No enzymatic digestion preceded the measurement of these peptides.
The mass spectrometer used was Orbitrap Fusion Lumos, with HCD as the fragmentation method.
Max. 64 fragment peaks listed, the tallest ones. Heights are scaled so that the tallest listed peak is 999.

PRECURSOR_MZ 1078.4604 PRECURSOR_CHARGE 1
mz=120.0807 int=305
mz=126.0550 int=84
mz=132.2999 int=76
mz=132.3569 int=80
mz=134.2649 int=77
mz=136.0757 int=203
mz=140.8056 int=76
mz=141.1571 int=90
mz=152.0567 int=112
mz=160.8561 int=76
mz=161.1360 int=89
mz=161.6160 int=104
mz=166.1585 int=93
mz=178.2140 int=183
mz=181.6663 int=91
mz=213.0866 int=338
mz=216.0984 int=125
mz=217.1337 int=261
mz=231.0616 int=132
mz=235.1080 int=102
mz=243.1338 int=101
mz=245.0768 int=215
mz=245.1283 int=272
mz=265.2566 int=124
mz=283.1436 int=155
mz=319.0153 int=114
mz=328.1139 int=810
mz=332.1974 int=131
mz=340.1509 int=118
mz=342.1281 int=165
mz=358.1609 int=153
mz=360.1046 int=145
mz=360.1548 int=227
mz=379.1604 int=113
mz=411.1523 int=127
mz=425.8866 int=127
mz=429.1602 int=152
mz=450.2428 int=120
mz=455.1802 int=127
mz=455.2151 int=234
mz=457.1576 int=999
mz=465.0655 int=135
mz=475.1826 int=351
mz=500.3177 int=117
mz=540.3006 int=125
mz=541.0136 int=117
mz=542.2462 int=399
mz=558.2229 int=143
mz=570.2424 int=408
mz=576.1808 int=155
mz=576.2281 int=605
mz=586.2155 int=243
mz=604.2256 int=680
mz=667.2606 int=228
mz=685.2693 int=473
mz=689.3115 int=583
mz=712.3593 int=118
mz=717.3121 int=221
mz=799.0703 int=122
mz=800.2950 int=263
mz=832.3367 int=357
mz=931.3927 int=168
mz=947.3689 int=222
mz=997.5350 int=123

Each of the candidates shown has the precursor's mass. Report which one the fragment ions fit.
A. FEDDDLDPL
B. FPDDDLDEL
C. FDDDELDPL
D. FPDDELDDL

Candidate D, FPDDELDDL. Tally of matched b and y ions: 2 for A, 5 for B, 2 for C and 8 for D.

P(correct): 0.99
Fragment annotation:
| m/z | ion |
|---|---|
| 120.0807 | Imm-F |
| 217.1337 | a2 |
| 245.1283 | b2 |
| 328.1139 | internal-PDD |
| 340.1509 | internal-DEL-H2O |
| 358.1609 | internal-DEL |
| 360.1046 | internal-DDE |
| 360.1548 | b3 |
| 457.1576 | internal-PDDE |
| 475.1826 | b4 |
| 570.2424 | internal-PDDEL |
| 576.2281 | a5 |
| 586.2155 | b5-H2O |
| 604.2256 | b5 |
| 685.2693 | internal-PDDELD |
| 689.3115 | a6 |
| 717.3121 | b6 |
| 832.3367 | b7 |
| 931.3927 | y8 |
| 947.3689 | b8 |